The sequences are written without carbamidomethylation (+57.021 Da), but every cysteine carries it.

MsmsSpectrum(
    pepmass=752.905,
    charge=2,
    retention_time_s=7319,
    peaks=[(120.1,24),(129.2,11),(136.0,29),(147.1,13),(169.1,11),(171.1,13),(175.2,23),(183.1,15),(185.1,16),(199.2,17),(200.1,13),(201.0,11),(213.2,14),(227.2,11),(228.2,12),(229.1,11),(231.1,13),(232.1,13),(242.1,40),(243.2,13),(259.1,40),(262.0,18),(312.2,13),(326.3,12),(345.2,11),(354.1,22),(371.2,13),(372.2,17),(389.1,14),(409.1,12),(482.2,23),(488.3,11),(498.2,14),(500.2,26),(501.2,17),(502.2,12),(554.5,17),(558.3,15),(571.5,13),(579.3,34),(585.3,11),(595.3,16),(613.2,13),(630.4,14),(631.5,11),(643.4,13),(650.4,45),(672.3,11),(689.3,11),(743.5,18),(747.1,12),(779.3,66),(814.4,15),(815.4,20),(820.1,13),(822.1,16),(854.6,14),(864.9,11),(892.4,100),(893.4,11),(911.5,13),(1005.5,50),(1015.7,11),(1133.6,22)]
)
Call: EELQILEAGLFSR - 99%
PTMs: none
Formula: C67H109N17O22
Intensity explained: 48%
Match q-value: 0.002
Observed mass: 1503.795 Da
Cleavage: one end was not made by the enzyme
Residues the ladder does not order: G9-L10
Marked peaks: 120.1 = imm F, 175.2 = y1, 231.1 = a2, 259.1 = b2, 262.0 = y2, 354.1 = b3-18, 372.2 = b3, 409.1 = y3, 482.2 = b4-18, 500.2 = b4, 579.3 = y5, 585.3 = a5, 595.3 = b5-18, 613.2 = b5, 650.4 = y6, 779.3 = y7, 892.4 = y8, 893.4 = y8+i, 1005.5 = y9, 1133.6 = y10

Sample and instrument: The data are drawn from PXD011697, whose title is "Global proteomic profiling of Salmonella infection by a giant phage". Sampled organism(s): Salmonella phage SPN3US. Sample details: material: cells; medium: M9CA medium with glucose. The proteins had been digested by trypsin. MS instrument: Orbitrap Fusion Lumos. Fragment tolerance: 0.5 m/z.